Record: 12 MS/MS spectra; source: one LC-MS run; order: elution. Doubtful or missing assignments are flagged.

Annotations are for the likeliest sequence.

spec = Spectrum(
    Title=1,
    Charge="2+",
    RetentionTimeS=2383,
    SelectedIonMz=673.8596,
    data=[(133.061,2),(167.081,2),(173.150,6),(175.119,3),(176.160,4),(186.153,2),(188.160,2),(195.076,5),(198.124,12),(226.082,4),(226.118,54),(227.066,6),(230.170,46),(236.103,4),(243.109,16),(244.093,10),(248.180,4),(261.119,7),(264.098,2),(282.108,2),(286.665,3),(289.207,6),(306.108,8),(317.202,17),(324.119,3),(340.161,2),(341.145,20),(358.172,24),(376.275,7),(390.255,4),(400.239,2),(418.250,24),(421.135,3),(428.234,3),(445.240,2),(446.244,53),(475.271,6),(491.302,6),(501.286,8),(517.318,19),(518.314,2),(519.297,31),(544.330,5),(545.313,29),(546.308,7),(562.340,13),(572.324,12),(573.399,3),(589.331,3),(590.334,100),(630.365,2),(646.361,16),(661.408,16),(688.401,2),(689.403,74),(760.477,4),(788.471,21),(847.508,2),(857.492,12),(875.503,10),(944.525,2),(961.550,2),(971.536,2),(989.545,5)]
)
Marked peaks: 133.06 = y1 +N, 261.12 = y2 +Q, 358.17 = y3 +P, 317.20 = b1 +(tmt)-S, 418.25 = b2 +T, 519.30 = b3 +T, 590.33 = b4 +A, 689.40 = b5 +V, 788.47 = b6 +V, 875.50 = b7 +S, 989.55 = b8 +N, 243.11 = y2-H2O, 244.09 = y2-NH3, 340.16 = y3-H2O, 341.15 = y3-NH3, 400.24 = b2-H2O, 501.29 = b3-H2O, 572.32 = b4-H2O, 857.49 = b7-H2O, 971.54 = b8-H2O, 289.21 = a1, 390.26 = a2, 491.30 = a3, 562.34 = a4, 661.41 = a5, 760.48 = a6, 847.51 = a7, 961.55 = a8, 198.12 = internal PQ-CO, 226.12 = internal PQ, 230.17 = intact tag
Call: (tmt)-STTAVVSNPQN
Confidence in the match: almost certain
Modified residues: a TMT 6/10/11-plex tag on the N-terminus
Theoretical neutral mass: 1345.7040 Da
Precursor mass error: +0.4 ppm
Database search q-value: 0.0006
Species: Mus musculus
Measured neutral mass: 1345.705 Da
Stretches of unproven order: none

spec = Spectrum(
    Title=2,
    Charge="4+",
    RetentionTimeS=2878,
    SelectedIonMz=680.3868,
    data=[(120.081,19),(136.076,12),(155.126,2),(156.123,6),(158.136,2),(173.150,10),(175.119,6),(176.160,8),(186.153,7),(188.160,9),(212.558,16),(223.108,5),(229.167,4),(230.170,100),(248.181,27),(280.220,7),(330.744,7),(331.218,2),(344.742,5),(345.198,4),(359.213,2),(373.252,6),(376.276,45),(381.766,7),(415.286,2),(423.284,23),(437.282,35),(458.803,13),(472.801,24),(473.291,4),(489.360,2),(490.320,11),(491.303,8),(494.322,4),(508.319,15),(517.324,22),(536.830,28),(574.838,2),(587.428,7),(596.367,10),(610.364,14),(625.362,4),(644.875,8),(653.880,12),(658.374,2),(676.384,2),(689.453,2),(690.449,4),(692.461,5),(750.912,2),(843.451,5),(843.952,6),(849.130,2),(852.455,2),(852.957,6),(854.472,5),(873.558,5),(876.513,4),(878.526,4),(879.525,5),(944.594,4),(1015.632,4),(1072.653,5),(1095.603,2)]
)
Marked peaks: 376.28 = y1 +K(tmt), 491.30 = y2 +N(deam), 517.32 = y5++ +ANK(tmt), 574.84 = y6++ +D, 625.36 = y7++ +T, 852.46 = y11++, 587.43 = b1 +(tmt)-K(tmt), 344.74 = b2++ +T, 373.25 = b3++ +G, 873.56 = b4 +Q, 437.28 = b4++, 944.59 = b5 +A, 472.80 = b5++, 1015.63 = b6 +A, 508.32 = b6++, 1072.65 = b7 +G, 536.83 = b7++, 610.36 = b8++ +F, 653.88 = b9++ +S, 843.45 = b12++ +YTD, 473.29 = y4-NH3++, 644.88 = b9-H2O++, 658.37 = internal DANK(tmt), 120.08 = imm. F, 136.08 = imm. Y, 230.17 = intact tag, 843.95 = b12++ iso1
Call: (tmt)-K(tmt)TGQAAGFSYTDANK(tmt)N(deam)K(tmt)
Confidence in the match: highly likely
Also possible: (tmt)-K(tmt)TGQAAGFSYTDAN(deam)K(tmt)NK(tmt), less likely
The doubt is over which residue is modified.
Modified residues: a TMT 6/10/11-plex tag on the N-terminus, a TMT 6/10/11-plex tag on K1, a TMT 6/10/11-plex tag on K15, deamidation on N16 and a TMT 6/10/11-plex tag on K17
Theoretical neutral mass: 2717.5160 Da
Precursor mass error: +0.8 ppm
Species: Mus musculus
Measured neutral mass: 2717.518 Da
Stretches of unproven order: A13-K15

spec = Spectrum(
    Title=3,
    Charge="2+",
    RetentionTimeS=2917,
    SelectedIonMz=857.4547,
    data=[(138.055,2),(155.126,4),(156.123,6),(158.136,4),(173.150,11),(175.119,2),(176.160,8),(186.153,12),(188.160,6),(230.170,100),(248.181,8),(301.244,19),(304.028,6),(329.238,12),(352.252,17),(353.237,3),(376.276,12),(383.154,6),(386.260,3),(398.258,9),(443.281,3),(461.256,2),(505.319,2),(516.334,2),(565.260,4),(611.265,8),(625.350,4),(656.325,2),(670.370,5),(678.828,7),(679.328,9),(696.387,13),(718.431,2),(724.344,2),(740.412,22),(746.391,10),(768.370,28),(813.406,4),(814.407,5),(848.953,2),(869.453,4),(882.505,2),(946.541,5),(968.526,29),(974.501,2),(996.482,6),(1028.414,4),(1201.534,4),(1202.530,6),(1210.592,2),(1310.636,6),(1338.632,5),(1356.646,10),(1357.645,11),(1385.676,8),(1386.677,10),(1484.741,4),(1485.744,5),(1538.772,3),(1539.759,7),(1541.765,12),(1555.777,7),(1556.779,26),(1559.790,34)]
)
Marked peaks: 376.28 = y1 +K(tmt), 740.41 = y4 +VNE(na), 869.45 = y5 +E, 968.53 = y6 +V, 1385.68 = y11, 329.24 = b1 +(tmt)-V, 386.26 = b2 +G, 443.28 = b3 +G, 746.39 = b6 +TSD, 974.50 = b8 +VE, 1338.63 = b11 +VNE(na), 1310.64 = y10-H2O, 301.24 = a1, 230.17 = intact tag, 1386.68 = y11 iso1
Call: (tmt)-VGGTSDVEVNEK(tmt) plus a sodium ion in place of a proton (+21.982 Da), site not determined
Confidence in the match: highly likely
Species: Mus musculus
Measured neutral mass: 1712.895 Da

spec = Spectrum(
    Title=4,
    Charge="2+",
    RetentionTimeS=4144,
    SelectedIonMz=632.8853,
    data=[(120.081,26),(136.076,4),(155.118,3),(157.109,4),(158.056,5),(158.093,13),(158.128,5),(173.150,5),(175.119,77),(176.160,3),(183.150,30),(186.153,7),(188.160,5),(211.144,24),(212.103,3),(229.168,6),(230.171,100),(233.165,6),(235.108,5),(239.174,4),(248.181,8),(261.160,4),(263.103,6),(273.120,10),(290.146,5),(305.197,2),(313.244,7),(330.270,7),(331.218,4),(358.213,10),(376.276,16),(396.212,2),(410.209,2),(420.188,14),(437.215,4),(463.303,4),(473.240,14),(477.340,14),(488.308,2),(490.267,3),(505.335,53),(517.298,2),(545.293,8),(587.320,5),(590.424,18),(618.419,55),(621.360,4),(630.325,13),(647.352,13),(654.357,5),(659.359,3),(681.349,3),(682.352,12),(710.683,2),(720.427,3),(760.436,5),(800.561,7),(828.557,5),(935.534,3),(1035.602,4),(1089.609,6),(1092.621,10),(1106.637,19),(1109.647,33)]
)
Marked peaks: 175.12 = y1 +R, 290.15 = y2 +D, 437.22 = y3 +F, 647.35 = y5 +PL, 760.44 = y6 +L, 505.34 = b2 +K(tmt)F, 618.42 = b3 +L, 828.56 = b5 +PL, 157.11 = y1-H2O, 158.09 = y1-NH3, 273.12 = y2-NH3, 420.19 = y3-NH3, 630.33 = y5-NH3, 330.27 = a1, 477.34 = a2, 590.42 = a3, 800.56 = a5, 183.15 = internal LP-CO, 211.14 = internal LP, 233.17 = internal FL-CO, 235.11 = internal FD-CO, 261.16 = internal FL, 263.10 = internal FD, 358.21 = internal FLP, 473.24 = internal PLFD, 120.08 = imm. F, 230.17 = intact tag
Call: K(tmt)FLPLFDR
Confidence in the match: about even
Also possible: (tmt)-KFLPLFDR, less likely
The doubt is over which residue is modified.
Measured neutral mass: 1263.756 Da

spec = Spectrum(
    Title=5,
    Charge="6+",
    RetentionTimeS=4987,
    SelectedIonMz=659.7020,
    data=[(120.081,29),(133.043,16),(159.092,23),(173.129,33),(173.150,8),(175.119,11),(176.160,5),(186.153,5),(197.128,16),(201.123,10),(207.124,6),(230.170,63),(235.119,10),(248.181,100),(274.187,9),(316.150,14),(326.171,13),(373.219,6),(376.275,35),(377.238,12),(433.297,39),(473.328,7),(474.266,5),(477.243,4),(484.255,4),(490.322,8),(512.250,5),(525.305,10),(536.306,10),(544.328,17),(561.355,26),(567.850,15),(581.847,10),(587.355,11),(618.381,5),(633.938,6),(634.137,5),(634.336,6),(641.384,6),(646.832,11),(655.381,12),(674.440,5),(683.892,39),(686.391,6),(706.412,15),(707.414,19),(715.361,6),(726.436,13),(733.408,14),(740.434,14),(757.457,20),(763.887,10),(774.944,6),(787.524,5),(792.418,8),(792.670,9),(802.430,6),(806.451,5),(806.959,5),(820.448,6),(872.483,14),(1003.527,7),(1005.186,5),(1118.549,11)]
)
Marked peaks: 376.28 = y1 +K(tmt), 433.30 = y2 +G, 674.44 = y4 +QI, 787.52 = y5 +L, 763.89 = b12++, 536.31 = b8-H2O++, 230.17 = intact tag
Call: (tmt)-LGVPQMHPHADNLNALVLEN(deam)TILPYSPLQIGK(tmt) as its M+1 isotope
Confidence in the match: less likely
Also possible: (tmt)-LGVPQMHPHADNLN(deam)ALVLENTILPYSPLQIGK(tmt) as its M+1 isotope, less likely
Measured neutral mass: 3952.168 Da (M+1 peak)

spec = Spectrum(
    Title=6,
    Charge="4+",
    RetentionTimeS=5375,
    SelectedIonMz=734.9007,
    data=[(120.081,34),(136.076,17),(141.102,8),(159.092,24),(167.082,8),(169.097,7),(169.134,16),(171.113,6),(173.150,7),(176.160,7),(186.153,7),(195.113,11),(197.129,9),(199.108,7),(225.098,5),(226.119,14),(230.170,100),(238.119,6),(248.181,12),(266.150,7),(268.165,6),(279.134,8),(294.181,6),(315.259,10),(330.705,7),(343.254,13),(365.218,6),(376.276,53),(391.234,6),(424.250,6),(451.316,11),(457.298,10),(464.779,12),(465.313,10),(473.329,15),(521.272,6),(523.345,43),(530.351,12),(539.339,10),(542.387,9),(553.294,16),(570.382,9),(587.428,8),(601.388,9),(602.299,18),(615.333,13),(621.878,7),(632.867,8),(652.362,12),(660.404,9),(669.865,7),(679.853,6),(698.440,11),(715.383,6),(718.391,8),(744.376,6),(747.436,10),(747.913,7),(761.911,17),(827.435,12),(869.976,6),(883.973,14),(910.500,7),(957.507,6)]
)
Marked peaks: 376.28 = y1 +K(tmt), 523.35 = y2 +F, 660.40 = y3 +H, 330.71 = y3++, 747.44 = y4 +S, 910.50 = y5 +Y, 343.25 = b1 +(tmt)-L, 465.31 = b4++ +K(tmt)TQ, 632.87 = b7++ +PTD(na), 761.91 = b9++ +EE, 827.44 = b10++ +M, 883.97 = b11++ +L, 957.51 = b12++ +F, 365.22 = y4-H2O++, 315.26 = a1, 120.08 = imm. F, 136.08 = imm. Y, 230.17 = intact tag
Call: (tmt)-LK(tmt)TQPTDEEMLFIYSHFK(tmt) plus a sodium ion in place of a proton (+21.982 Da), site not determined
Confidence in the match: highly likely
Species: Mus musculus
Measured neutral mass: 2935.574 Da

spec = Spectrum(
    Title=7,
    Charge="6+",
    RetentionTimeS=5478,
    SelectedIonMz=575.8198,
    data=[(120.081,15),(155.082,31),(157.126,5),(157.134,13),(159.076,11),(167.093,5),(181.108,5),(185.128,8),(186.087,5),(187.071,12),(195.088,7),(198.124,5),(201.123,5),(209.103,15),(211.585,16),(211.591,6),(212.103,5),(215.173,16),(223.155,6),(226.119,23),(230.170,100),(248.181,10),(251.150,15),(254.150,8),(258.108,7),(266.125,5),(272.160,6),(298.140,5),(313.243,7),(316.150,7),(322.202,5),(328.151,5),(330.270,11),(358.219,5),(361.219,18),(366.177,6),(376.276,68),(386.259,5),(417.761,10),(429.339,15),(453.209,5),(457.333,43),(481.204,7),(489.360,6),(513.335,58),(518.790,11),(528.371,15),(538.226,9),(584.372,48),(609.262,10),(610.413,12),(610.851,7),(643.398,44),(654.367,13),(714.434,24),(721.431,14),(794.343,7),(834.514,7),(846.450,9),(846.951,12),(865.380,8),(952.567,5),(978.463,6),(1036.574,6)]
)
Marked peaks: 376.28 = y1 +K(tmt), 513.34 = y2 +H, 584.37 = y3 +A, 721.43 = y4 +H, 361.22 = y4++, 834.51 = y5 +L, 417.76 = y5++, 1036.57 = y7 +SD, 518.79 = y7++, 610.85 = y9++ +AL, 654.37 = y10++ +S, 457.33 = b2 +(tmt)-KV, 528.37 = b3 +A, 643.40 = b4 +D, 322.20 = b4++, 714.43 = b5 +A, 846.45 = b15++, 330.27 = a1, 429.34 = a2, 155.08 = internal PG, 157.13 = internal AL-CO, 159.08 = internal SA, 167.09 = internal GH-CO, 181.11 = internal HA-CO, 185.13 = internal AL, 186.09 = internal AN, 187.07 = internal AD, 195.09 = internal GH, 201.12 = internal LS, 209.10 = internal HA, 223.16 = internal HL-CO, 226.12 = internal PGA, 251.15 = internal HL, 254.15 = internal ALS-H2O, 258.11 = internal ADA, 266.13 = internal AGH, 272.16 = internal ALS, 298.14 = internal LSD-H2O, 316.15 = internal LSD, 366.18 = internal HLD, 453.21 = internal SDLH, 481.20 = internal HLDD, 230.17 = intact tag, 846.95 = b15++ iso1
Call: (tmt)-KVADALANAAGHLDDLPGALSALSDLHAHK(tmt)
Confidence in the match: about even
Also possible: K(tmt)VADALANAAGHLDDLPGALSALSDLHAHK(tmt), less likely
The doubt is over which residue is modified.
Measured neutral mass: 3448.875 Da

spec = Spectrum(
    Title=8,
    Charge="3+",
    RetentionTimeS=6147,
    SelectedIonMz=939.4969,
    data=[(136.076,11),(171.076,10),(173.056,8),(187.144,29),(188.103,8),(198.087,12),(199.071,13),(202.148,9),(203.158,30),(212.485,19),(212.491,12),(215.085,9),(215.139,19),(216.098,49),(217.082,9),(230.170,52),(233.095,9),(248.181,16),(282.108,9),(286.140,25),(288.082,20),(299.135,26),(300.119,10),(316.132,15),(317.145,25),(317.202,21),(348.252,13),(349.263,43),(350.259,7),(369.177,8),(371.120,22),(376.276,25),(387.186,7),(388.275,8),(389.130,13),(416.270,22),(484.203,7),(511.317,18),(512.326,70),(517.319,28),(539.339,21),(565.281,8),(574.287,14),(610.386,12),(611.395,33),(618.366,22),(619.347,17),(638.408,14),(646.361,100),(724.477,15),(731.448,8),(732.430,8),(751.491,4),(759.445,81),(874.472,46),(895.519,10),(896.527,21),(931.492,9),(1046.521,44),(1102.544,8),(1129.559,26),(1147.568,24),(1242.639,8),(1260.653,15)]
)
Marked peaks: 517.32 = b3 +(tmt)-ISS, 646.36 = b4 +E, 931.49 = b6 +VW, 618.37 = a4, 230.17 = intact tag
Call: (tmt)-ISSEVWPPAESHLPPESQPVRSR as its M+2 isotope
Confidence in the match: about even
Measured neutral mass: 2815.469 Da (M+2 peak)

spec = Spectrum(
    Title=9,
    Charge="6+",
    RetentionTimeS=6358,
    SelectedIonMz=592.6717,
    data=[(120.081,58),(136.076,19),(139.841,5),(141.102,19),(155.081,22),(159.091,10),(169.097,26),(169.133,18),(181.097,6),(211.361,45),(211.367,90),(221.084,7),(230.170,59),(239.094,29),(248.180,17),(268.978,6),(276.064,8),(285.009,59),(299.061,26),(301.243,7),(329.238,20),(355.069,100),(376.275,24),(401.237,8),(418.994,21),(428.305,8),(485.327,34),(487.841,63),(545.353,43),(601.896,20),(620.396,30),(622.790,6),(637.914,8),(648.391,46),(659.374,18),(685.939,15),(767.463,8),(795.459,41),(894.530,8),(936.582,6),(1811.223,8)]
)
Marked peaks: 376.28 = y1 +K(tmt), 487.84 = y5++, 545.35 = y6++ +N(deam), 601.90 = y7++ +I, 685.94 = y9++ +PA, 329.24 = b1 +(tmt)-V, 428.31 = b2 +V, 485.33 = b3 +G, 648.39 = b4 +Y, 795.46 = b5 +F, 894.53 = b6 +V, 301.24 = a1, 620.40 = a4, 767.46 = a5, 120.08 = imm. F, 136.08 = imm. Y, 230.17 = intact tag
Call: (tmt)-VVGYFVSGC(cam)DPTIMGIGPVPAIN(deam)GALK(tmt)K(tmt) as its M+2 isotope
Confidence in the match: highly likely
Modified residues: a TMT 6/10/11-plex tag on the N-terminus, carbamidomethylation on C9, deamidation on N23, a TMT 6/10/11-plex tag on K27 and a TMT 6/10/11-plex tag on K28
Theoretical neutral mass: 3547.9755 Da
Species: Mus musculus
Measured neutral mass: 3549.987 Da (M+2 peak)
Stretches of unproven order: S7-V19, P20-A21, G24-K27

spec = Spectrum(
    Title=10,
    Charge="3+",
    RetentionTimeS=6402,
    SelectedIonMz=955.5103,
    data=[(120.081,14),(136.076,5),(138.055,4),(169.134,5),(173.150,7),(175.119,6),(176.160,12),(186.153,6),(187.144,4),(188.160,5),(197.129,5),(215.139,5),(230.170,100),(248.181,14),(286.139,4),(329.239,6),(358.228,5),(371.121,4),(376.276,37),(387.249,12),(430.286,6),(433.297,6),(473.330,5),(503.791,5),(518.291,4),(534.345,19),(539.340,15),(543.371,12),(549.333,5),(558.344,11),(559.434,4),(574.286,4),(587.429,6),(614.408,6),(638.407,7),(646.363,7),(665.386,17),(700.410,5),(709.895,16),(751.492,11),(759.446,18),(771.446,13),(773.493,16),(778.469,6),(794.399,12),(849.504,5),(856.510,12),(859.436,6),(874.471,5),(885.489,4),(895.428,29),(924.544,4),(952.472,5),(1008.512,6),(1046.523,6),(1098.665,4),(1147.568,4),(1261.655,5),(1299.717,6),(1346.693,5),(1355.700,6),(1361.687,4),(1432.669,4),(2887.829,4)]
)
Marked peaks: 376.28 = y1 +K(tmt), 433.30 = y2 +G, 534.35 = y3 +T, 665.39 = y4 +M, 778.47 = y5 +L, 849.50 = y6 +A, 1299.72 = y10, 859.44 = y14++, 1046.52 = y17++ +C(cam)TI, 587.43 = b1 +(tmt)-K(tmt), 773.49 = b3 +AD, 387.25 = b3++, 895.43 = b12++, 1008.51 = b14++ +LL, 559.43 = a1, 230.17 = intact tag
Call: (tmt)-K(tmt)ADC(cam)TITMADSDLLALMTGK(tmt) with a sodium ion in place of a proton (+21.982 Da); the site is not settled
Confidence in the match: highly likely
Species: Mus musculus
Measured neutral mass: 2863.509 Da

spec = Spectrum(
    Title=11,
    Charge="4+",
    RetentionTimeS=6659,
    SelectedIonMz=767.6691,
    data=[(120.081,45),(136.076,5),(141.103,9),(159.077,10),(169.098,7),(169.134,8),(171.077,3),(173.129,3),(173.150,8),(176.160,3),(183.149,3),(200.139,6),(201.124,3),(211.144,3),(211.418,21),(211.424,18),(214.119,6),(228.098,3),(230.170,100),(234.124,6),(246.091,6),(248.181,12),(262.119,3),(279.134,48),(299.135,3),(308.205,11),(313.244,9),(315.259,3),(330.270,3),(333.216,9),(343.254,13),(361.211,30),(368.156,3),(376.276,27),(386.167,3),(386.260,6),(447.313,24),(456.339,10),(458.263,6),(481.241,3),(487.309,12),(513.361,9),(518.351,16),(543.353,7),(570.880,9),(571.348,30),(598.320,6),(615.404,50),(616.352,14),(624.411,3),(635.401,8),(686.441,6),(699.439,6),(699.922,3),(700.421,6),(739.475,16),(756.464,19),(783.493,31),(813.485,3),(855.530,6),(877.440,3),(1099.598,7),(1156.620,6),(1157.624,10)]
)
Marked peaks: 376.28 = y1 +K(tmt), 447.31 = y2 +A, 518.35 = y3 +A, 615.40 = y4 +P, 308.21 = y4++, 686.44 = y5 +A, 783.49 = y6 +P, 570.88 = y7++ +K(tmt), 635.40 = y8++ +E, 699.92 = y9++ +E, 756.46 = y10++ +L, 813.49 = y11++ +N, 159.08 = b2 +SA, 877.44 = b9, 299.14 = b4-H2O, 386.17 = b5-H2O, 598.32 = b7-H2O, 616.35 = internal EEK(tmt), 120.08 = imm. F, 230.17 = intact tag
Call: SAGTSLVNFFSSLMNLEEK(tmt)PAPAAK(tmt)
Confidence in the match: almost certain
Modified residues: a TMT 6/10/11-plex tag on K19 and a TMT 6/10/11-plex tag on K25
Theoretical neutral mass: 3066.6466 Da
Precursor mass error: +0.2 ppm
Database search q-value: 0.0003
Species: Mus musculus
Measured neutral mass: 3066.647 Da
Stretches of unproven order: S1-A2, G3-F9, F10-M14

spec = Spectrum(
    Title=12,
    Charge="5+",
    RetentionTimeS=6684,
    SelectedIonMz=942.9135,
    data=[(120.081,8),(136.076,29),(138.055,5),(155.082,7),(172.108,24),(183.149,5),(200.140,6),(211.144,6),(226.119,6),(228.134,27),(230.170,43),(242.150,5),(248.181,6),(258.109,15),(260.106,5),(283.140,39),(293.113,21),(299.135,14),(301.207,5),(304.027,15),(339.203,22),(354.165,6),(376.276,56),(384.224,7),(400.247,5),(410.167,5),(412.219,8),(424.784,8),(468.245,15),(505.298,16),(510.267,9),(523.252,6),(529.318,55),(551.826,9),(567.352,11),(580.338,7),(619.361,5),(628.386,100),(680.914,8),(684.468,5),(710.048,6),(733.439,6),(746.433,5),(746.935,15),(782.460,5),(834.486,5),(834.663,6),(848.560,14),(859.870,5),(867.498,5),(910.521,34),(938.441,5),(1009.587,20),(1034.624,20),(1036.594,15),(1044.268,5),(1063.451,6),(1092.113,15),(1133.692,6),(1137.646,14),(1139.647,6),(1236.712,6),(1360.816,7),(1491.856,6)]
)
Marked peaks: 376.28 = y1 +K(tmt), 848.56 = y3 +K(tmt)D, 424.78 = y3++, 1034.62 = y5 +AD, 1133.69 = y6 +V, 567.35 = y6++, 1360.82 = y9 +GAV, 680.91 = y9++, 1491.86 = y10 +M, 746.43 = y10++, 867.50 = y12++ +EI, 1036.59 = y15++ +PLQ, 301.21 = b1 +(tmt)-A, 529.32 = b3 +ID, 628.39 = b4 +V, 782.46 = b6 +PG, 910.52 = b7 +Q, 1009.59 = b8 +V, 1137.65 = b9 +Q, 1236.71 = b10 +V, 1092.11 = y16-NH3++, 155.08 = internal PG, 183.15 = internal PL-CO, 200.14 = internal QV-CO, 211.14 = internal PL, 226.12 = internal QP, 228.13 = internal QV, 242.15 = internal LQ, 258.11 = internal EQ, 260.11 = internal MGA, 283.14 = internal PGQ, 293.11 = internal YE, 299.14 = internal PSN, 339.20 = internal LQP, 412.22 = internal PSNL, 468.25 = internal ELQP, 510.27 = internal PGQVQ, 136.08 = imm. Y, 230.17 = intact tag, 746.94 = y10++ iso1
Call: (tmt)-AIDVPGQVQVYELQPSNLEAEQPLQEIMGAVVADK(tmt)DK(tmt) as its M+1 isotope
Confidence in the match: more likely than not
Measured neutral mass: 4709.531 Da (M+1 peak)

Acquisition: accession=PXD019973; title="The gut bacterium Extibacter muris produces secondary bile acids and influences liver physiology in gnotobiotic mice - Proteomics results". Derived from Mus musculus. The sample: material: liver. The protein sample was treated with trypsin for digestion. MS used: Q Exactive HF.